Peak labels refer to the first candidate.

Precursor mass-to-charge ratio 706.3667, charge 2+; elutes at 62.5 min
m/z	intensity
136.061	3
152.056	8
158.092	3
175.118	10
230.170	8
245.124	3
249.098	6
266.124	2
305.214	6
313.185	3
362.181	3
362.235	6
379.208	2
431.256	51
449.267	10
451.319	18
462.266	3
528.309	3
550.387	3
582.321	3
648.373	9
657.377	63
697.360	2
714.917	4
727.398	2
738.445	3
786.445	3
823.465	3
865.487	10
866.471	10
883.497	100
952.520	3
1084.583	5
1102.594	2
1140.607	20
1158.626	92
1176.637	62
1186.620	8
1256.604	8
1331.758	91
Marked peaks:
175.118	y1 +R
462.266	y4 +SLS
786.445	y7 +PIN
883.497	y8 +P
362.235	b1 +[+304.2071]-G
158.092	y1-NH3
245.124	y2-NH3
865.487	y8-H2O
866.471	y8-NH3
952.520	y9-H3PO4
431.256	b2-H3PO4
528.309	b3-H3PO4
738.445	b5-H3PO4
657.377	p-H3PO4 2+
697.360	p-H2O 2+
305.214	whole tag
Call: [+304.2071]-GS[+79.9663]PPINSLSR - confident, 99%
Formula: C51[13C]7H100N15[15N]2O21P
Matched intensity: 43%
Bond coverage: 5 of 9
Source protein: Solute carrier family 45 member 4 (Slc45a4, Q0P5V9)
Position in protein: 407-416
Measured neutral mass: 1410.719 Da
Residues the ladder does not order: P4-N6, S7-S9

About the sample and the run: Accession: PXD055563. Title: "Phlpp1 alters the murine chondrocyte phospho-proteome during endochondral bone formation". This sample is of Mus musculus origin. The protease here was trypsin. Spectra were acquired on Orbitrap Fusion Lumos.